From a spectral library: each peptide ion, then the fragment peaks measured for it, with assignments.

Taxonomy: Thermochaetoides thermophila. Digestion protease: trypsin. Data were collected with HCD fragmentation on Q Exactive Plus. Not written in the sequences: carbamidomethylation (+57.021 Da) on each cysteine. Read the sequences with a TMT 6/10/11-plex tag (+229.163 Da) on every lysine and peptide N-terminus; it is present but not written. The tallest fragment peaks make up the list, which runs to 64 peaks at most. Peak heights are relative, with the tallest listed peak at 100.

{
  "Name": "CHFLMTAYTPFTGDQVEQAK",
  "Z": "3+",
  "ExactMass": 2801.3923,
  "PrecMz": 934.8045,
  "peaks": [[110.07, 18, "H immonium"], [120.08, 21, "F immonium"], [136.07, 18, "Y immonium"], [173.46, 87], [175.12, 27], [217.13, 26], [230.17, 84, "tag ion"], [248.18, 82], [337.67, 47, "b3++"], [376.27, 79, "y1+"], [390.20, 13, "b1+"], [394.21, 38, "b4++"], [447.31, 38, "y2+"], [459.73, 28, "b5++"], [473.33, 23], [501.25, 100, "b6-H2O++"], [510.25, 24, "b6++"], [518.22, 17, "internal-PFTGD"], [527.26, 33, "b2+"], [536.77, 48, "b7-H2O++"], [545.77, 25, "b7++"], [558.34, 12, "y3-NH3+"], [575.37, 38, "y3+"], [648.35, 14], [668.82, 16, "b9-H2O++"], [674.33, 43, "b3+"], [677.83, 18, "b9++"], [686.40, 16, "y4-H2O+"], [693.86, 13], [704.41, 92, "y4+"], [724.88, 16, "y11++"], [749.38, 34], [749.87, 15], [757.08, 17], [787.41, 57, "b4+"], [803.48, 44, "y5+"], [886.46, 13], [899.47, 15], [908.46, 13], [914.51, 25, "y6-NH3+"], [918.45, 38, "b5+"], [919.24, 17], [919.47, 12], [928.82, 15], [931.54, 31, "y6+"], [941.57, 16], [987.81, 14], [996.51, 19], [1001.49, 17, "b6-H2O+"], [1019.50, 22, "b6+"], [1046.56, 21], [1072.53, 17, "b7-H2O+"], [1090.53, 46, "b7+"], [1097.51, 22], [1103.59, 61, "y8+"], [1120.59, 13], [1143.26, 13], [1204.63, 38, "y9+"], [1211.15, 14], [1253.59, 34, "b8+"], [1336.64, 29, "b9-H2O+"], [1351.69, 18, "y10+"], [1354.66, 23], [1448.76, 69, "y11+"]]
}
Conf.: confident